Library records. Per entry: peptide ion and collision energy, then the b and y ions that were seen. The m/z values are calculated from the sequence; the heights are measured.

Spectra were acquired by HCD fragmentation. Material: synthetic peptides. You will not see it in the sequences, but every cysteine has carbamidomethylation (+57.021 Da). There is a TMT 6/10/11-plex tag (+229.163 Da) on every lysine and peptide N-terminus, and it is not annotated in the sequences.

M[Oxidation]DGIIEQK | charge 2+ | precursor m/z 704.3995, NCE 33
376.276 80 y1
377.206 30 b1
492.233 80 b2
504.334 100 y2
549.254 10 b3
633.377 80 y3
662.338 30 b4
746.461 60 y4
775.422 10 b5
904.465 10 b6
916.567 100 y6
1031.593 30 y7

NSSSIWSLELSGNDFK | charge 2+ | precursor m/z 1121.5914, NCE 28
344.213 20 b1
376.276 27 y1
431.245 12 b2
523.344 100 y2
605.309 22 b4
718.393 48 b5
762.898 7 y11++
809.435 22 y5
896.468 39 y6
904.473 36 b6
991.505 19 b7
1009.552 26 y7
1104.589 20 b8
1138.594 26 y8
1233.631 38 b9
1251.678 14 y9
1338.710 34 y10
1346.715 24 b10
1433.747 10 b11
1524.790 24 y11
1719.839 27 b14

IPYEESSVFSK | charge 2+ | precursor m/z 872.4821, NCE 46
343.254 100 b1
376.276 54 y1
440.307 7 b2
463.308 62 y2
603.370 7 b3
610.376 53 y3
709.445 12 y4
732.413 8 b4
796.477 9 y5
861.456 6 b5
883.509 8 y6
948.488 4 b6
1012.551 3 y7
1035.520 2 b7
1141.594 2 y8

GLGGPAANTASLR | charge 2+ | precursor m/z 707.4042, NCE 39
175.119 100 y1
287.192 68 b1
288.203 13 y2
375.235 8 y3
400.276 49 b2
457.297 34 b3
514.319 62 b4
547.320 11 y5
661.363 10 y6
682.409 58 b6
732.400 23 y7
753.446 51 b7
867.489 34 b8
900.490 25 y9
957.511 16 y10
968.536 7 b9
1014.533 51 y11
1039.573 12 b10
1126.605 10 b11
1127.617 13 y12

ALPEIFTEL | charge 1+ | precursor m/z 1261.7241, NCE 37
301.207 100 b1
414.291 54 b2
511.344 2 b3
640.387 23 b4
753.471 4 b5
900.539 2 b6

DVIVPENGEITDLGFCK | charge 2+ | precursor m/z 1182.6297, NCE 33
345.197 19 b1
376.276 8 y1
444.266 34 b2
536.306 9 y2
557.350 80 b3
656.418 100 b4
683.375 4 y3
740.396 14 y4
853.480 20 y5
854.924 3 y13++
882.513 3 b6
904.458 1 y14++
968.507 4 y6
996.556 2 b7
1069.555 6 y7
1295.704 1 b10
1368.703 2 y10
1482.746 2 y11
1511.779 1 b12
1708.841 10 y13

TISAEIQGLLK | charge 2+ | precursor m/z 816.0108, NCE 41
331.218 85 b1
376.276 68 y1
444.302 44 b2
489.360 41 y2
531.334 33 b3
602.371 23 b4
659.465 37 y4
731.414 100 b5
787.524 28 y5
844.498 29 b6
900.608 13 y6
972.556 17 b7
1029.578 25 b8
1142.662 12 b9

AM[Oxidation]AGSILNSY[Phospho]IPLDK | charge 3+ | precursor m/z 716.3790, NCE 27
351.223 41 y4++
376.276 12 y1
407.765 6 y5++
491.303 11 y2
604.387 5 y3
629.818 2 y8++
663.333 4 b5
701.440 100 y4
776.417 18 b6
814.524 8 y5
889.501 23 b7
1003.544 17 b8
1057.553 2 y6
1090.576 1 b9
1144.585 1 y7
1258.628 1 y8
1333.606 4 b10
1446.690 8 b11

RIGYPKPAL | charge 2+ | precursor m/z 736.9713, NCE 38
300.192 17 y3
386.271 56 b1
408.750 2 b5++
499.355 5 b2
556.377 8 b3
587.379 100 b6++
635.905 8 b7++
671.424 41 b8++
719.440 21 b4
754.502 41 y5
816.493 8 b5
917.566 5 y6
974.587 15 y7
1087.671 17 y8
1173.751 5 b6

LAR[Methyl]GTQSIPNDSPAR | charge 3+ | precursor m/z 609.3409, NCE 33
175.119 12 y1
292.708 2 b3++
321.218 1 b4++
343.209 3 y3
343.254 1 b1
371.742 2 b5++
378.685 19 y7++
414.291 1 b2
430.241 67 y4
435.227 2 y8++
435.772 5 b6++
479.288 17 b7++
535.830 38 b8++
545.268 2 y5
584.356 2 b9++
659.311 4 y6
698.891 100 b11++
742.407 20 b12++
756.363 48 y7
826.452 6 b14++
869.448 2 y8
956.480 3 y9
957.568 3 b7
1070.652 9 b8
1242.607 2 y12